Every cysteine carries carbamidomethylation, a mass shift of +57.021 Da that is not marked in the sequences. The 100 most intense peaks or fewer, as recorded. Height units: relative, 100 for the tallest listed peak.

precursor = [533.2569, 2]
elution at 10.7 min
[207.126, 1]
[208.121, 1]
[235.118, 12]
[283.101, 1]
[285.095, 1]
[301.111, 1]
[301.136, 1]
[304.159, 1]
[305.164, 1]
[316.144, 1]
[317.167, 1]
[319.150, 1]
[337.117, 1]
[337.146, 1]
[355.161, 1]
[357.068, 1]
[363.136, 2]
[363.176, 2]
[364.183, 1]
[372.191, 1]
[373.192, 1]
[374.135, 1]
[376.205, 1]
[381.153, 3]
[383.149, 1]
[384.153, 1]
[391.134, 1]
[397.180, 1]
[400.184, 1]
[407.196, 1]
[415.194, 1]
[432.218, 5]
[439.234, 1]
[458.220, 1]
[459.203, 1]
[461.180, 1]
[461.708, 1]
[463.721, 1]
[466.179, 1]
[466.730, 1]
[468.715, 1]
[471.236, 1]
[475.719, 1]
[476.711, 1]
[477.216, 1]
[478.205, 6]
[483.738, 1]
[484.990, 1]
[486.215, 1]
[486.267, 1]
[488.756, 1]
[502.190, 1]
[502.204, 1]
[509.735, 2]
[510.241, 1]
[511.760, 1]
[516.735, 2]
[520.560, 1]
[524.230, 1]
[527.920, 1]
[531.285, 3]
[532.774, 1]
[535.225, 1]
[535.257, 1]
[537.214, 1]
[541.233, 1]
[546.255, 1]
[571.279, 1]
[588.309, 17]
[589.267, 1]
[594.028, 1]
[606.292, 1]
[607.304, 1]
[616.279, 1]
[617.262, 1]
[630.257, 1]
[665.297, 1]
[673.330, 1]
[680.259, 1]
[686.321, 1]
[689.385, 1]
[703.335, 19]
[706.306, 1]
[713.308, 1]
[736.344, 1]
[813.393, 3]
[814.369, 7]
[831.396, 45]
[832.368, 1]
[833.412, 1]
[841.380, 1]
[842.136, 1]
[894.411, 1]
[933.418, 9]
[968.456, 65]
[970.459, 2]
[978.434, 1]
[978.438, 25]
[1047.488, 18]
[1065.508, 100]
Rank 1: PHQDGVGAER (very strong, 99%)
Theoretical neutral mass: 1064.4999 Da; Mass error: -0.6 ppm; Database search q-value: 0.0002; Source protein: Arginine N-succinyltransferase, beta chain (CCNA_00617, A0A0H3C7E0); Taxon: Caulobacter vibrioides; Precursor neutral mass: 1064.499 Da; Residues whose order the peaks leave open: G7-A8, E9-R10
Fragment ions: 304.16 y2; 432.22 y4; 531.29 y5; 588.31 y6; 703.34 y7; 831.40 y8; 968.46 y9; 235.12 b2; 363.18 b3; 478.21 b4; 535.23 b5; 415.19 y4-17; 571.28 y6-17; 813.39 y8-18; 814.37 y8-17; 407.20 y8-18(2+); 475.72 y9-18(2+); 461.18 b4-17; 616.28 b6-18; 617.26 b6-17; 207.13 a2; 1065.51 precursor; 301.11 internal QDG; 381.15 internal HQD; 400.18 internal QDGV

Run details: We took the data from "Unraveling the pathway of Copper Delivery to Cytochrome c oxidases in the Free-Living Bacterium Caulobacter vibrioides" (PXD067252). The sample originates from Caulobacter vibrioides NA1000. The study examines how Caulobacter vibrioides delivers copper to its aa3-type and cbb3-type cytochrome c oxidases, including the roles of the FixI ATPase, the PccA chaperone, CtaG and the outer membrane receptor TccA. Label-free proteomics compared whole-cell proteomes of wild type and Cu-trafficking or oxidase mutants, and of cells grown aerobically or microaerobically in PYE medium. The peptides come from proteins digested with trypsin. Mass spectrometer: timsTOF Pro.